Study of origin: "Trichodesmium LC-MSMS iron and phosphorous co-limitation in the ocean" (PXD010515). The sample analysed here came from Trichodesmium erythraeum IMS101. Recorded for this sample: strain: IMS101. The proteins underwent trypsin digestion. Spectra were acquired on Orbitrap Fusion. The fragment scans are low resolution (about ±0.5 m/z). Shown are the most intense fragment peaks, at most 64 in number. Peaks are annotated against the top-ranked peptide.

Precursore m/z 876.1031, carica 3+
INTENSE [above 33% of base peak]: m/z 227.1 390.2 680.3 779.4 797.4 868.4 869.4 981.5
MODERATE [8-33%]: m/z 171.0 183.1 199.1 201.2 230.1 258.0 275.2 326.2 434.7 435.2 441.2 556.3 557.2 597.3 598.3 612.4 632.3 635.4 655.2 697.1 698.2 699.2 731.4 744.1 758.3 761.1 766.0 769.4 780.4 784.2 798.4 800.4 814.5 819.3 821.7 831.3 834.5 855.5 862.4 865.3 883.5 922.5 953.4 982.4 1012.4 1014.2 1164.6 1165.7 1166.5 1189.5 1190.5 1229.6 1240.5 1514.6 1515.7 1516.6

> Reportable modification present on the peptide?
Modifications to report: none.

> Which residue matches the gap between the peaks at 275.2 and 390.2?
The observed gap, 115.0, agrees with the residue mass of aspartate (D), 115.0.

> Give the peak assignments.
868.4 → b9
869.4 → b9 M+1
390.2 → y3
981.5 → b10
680.3 → b7-H2O
779.4 → b8-H2O
797.4 → b8
834.5 → b16^2
769.4 → a8
1515.7 → y13 M+1
814.5 → y14-H2O^2
1514.6 → y13
698.2 → b7
632.3 → y5
1189.5 → y10
798.4 → b8 M+1
982.4 → b10 M+1
731.4 → y6
1240.5 → b23^2
780.4 → b8-H2O M+1
434.7 → b9^2
275.2 → y2
758.3 → y13^2
597.3 → b6

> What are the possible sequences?
VHTSTATVAIMPEVDDVEVEIDQK (almost certain)

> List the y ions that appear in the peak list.
y2, y3, y5, y6, y10 and y13.